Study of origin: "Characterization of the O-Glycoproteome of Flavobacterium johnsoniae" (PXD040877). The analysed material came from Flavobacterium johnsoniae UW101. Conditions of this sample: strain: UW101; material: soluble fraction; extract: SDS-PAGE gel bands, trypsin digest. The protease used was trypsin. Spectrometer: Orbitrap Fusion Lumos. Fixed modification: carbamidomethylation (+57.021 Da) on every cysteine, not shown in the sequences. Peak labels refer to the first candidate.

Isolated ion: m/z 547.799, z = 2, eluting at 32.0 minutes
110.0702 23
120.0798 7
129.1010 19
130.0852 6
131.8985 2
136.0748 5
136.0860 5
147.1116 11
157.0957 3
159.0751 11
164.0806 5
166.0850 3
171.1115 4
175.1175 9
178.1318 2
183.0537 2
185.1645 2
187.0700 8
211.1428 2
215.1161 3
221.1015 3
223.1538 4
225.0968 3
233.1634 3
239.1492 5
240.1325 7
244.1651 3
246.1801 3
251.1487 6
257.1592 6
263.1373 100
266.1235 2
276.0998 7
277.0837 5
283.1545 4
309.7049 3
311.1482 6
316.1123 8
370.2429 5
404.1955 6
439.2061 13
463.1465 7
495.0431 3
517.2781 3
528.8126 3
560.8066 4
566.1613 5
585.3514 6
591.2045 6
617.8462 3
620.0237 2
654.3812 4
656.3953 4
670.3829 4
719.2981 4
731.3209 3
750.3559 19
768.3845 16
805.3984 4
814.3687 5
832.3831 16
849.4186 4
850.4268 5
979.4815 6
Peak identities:
- y1, 147.1116
- y2, 246.1801
- y6, 656.3953
- b1, 164.0806
- b2, 311.1482
- b3, 439.2061
- b6, 750.3559
- b7, 849.4186
- y1-H2O, 129.1010
- y1-NH3, 130.0852
- a1, 136.0860
- a2, 283.1545
- H immonium, 110.0702
- F immonium, 120.0798
Possible identities:
#1 [Delta:H(2)C(2)]-HFQPVDVVK (prob. 90%)
PTMs: an acetaldehyde adduct on the N-terminus; Theoretical neutral mass: 1093.5920 Da; Stretches of unproven order: P4-D6